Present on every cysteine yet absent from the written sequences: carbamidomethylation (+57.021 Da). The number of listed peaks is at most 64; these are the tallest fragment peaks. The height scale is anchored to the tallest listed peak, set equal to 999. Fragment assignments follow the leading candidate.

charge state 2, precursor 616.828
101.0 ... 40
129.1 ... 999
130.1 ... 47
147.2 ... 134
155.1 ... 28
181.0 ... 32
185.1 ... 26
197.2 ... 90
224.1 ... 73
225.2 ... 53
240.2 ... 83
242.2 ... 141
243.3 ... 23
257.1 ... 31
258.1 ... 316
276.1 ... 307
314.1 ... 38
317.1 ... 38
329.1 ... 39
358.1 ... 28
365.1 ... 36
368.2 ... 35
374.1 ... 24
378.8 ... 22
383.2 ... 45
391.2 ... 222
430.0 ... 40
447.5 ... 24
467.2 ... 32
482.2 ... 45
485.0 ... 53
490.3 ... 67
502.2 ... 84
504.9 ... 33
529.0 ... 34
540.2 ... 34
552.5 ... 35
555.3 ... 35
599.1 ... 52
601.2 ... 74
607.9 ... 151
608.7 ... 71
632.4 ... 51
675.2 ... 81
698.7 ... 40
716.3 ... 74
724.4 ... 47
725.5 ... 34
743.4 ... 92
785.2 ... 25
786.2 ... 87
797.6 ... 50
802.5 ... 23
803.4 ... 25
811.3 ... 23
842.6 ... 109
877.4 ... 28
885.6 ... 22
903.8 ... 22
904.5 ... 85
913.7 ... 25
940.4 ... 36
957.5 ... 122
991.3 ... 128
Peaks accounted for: y1-18 at 129.1, y1 at 147.2, b2 at 242.2, y2-18 at 258.1, y2 at 276.1, y3 at 391.2, y4 at 490.3, precursor-18^2+ at 607.9, y6 at 675.2, b7 at 743.4, y7 at 803.4, b8 at 842.6, y8 at 904.5, b9-17 at 940.4, b9 at 957.5, y9 at 991.3
Potential peptides:
  KLSTQGQVDEK (prob. 99%)
Intensity explained: 60%; Backbone bonds with an ion: 8 of 10; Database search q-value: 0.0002; Observed mass: 1231.641 Da; Order taken from the database: K1-L2, G6-Q7

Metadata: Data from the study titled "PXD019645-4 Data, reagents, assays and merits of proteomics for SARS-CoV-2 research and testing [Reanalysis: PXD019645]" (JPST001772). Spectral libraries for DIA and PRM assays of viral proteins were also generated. The digestion used trypsin. The spectra were recorded on Orbitrap Fusion Lumos. The fragment scans are low resolution (about ±0.5 m/z).